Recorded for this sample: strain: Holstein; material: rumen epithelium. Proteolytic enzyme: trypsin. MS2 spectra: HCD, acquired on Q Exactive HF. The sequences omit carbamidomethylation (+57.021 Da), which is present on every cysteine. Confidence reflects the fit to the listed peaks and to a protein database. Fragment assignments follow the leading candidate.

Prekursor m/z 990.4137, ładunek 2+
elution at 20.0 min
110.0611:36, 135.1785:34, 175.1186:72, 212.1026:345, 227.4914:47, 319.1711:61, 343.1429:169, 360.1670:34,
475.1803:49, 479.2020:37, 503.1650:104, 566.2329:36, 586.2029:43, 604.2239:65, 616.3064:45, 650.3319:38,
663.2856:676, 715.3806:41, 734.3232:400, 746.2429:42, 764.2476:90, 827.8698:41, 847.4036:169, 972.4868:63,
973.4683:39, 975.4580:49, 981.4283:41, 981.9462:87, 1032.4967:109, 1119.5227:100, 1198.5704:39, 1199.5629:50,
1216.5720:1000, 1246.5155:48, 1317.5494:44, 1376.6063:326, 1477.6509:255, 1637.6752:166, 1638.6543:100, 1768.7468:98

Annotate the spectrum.
175.1186 -> y1, 319.1711 -> y3, 479.2020 -> y4, 566.2329 -> y5, 663.2856 -> y6, 734.3232 -> y7, 847.4036 -> y8, 975.4580 -> y9, 1032.4967 -> y10, 1119.5227 -> y11, 1216.5720 -> y12, 1376.6063 -> y13, 1477.6509 -> y14, 1637.6752 -> y15, 1768.7468 -> y16, 212.1026 -> b2, 343.1429 -> b3, 503.1650 -> b4, 604.2239 -> b5, 764.2476 -> b6, 1246.5155 -> b11, 1317.5494 -> b12, 1198.5704 -> y12-H2O, 1199.5629 -> y12-NH3, 586.2029 -> b5-H2O, 746.2429 -> b6-H2O, 475.1803 -> a4

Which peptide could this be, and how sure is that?
PNMCTCPSGQIAPSCGSR - secure, 99%

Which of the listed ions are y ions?
y1, y3, y4, y5, y6, y7, y8, y9, y10, y11, y12, y13, y14, y15 and y16.

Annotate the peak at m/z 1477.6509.
You are looking at y14 at m/z 1477.6509, which corresponds to the last 14 residues (TCPSGQIAPSCGSR), charge 1+.

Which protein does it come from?
Fibrillin-1 (FBN1, P98133), residues 97 to 114.